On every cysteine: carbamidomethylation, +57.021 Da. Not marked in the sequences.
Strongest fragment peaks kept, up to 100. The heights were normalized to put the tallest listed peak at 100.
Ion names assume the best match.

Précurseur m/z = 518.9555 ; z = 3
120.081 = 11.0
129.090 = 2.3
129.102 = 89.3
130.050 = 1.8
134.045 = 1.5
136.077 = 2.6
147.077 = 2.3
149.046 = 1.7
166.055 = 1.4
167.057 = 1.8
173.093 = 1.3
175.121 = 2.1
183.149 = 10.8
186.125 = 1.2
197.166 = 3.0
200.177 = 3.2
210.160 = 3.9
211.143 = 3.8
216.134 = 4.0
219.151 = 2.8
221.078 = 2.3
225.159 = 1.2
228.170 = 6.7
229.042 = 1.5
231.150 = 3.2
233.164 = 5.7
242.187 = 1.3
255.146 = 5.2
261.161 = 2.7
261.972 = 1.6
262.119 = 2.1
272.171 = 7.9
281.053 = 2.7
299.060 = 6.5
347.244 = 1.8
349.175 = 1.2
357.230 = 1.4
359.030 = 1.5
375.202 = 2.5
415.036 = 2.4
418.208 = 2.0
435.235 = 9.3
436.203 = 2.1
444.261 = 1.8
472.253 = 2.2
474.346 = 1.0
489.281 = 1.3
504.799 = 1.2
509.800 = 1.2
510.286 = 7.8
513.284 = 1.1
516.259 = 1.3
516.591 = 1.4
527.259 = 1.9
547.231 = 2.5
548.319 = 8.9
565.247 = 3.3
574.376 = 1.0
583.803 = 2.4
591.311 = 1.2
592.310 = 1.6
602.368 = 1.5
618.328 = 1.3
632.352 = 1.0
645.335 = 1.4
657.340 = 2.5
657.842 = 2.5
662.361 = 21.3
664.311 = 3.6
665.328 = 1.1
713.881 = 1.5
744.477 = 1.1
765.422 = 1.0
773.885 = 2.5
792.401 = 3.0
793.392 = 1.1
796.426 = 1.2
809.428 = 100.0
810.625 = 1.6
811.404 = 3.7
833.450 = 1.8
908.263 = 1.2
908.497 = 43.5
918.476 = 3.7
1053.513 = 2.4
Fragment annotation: 134.045 is y1+; 221.078 is y2+; 349.175 is y3+; 436.203 is y4+; 565.247 is y5+; 664.311 is y6+; 1053.513 is y10+; 527.259 is y10++; 583.803 is y11++; 657.340 is y12++; 713.881 is y13++; 242.187 is b2+; 744.477 is b7+; 547.231 is y5-H2O+; 225.159 is b2-NH3+; 186.125 is b3-H2O++; 513.284 is p-NH3+++; 120.081 is F immonium; 657.842 is y12++ iso1
Interpretation: KLFIGGKFVESKSD (0.90)
Mods: none; Monoisotopic mass: 1553.8453 Da; Share of listed intensity explained: 10%; Protein match: Methylmalonate-semialdehyde/malonate-semialdehyde dehydrogenase [acylating], mitochondrial (ALDH6A1, Q02252); Measured neutral mass: 1553.845 Da; Order not shown by the fragments: G5-K7
Another precursor seems to contribute: KVFNLYPR [z=2] - 175.121 is y1+; 228.170 is b2+; 272.171 is y2+; 435.235 is y3+; 489.281 is b4+; 548.319 is y4+; 602.368 is b5+; 662.361 is y5+; 809.428 is y6+; 908.497 is y7+

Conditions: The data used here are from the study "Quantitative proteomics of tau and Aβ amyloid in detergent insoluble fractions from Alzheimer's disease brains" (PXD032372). This one is from Homo sapiens. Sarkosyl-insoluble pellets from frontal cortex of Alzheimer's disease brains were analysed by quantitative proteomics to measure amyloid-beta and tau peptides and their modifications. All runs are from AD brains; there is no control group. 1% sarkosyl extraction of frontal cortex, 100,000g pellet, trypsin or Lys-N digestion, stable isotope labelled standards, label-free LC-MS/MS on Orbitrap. Sample details: material: frontal cortex; clinical group: Alzheimer's disease. Proteins were subjected to digestion with Lys-N. Precursors were fragmented using HCD; instrument: Orbitrap Eclipse.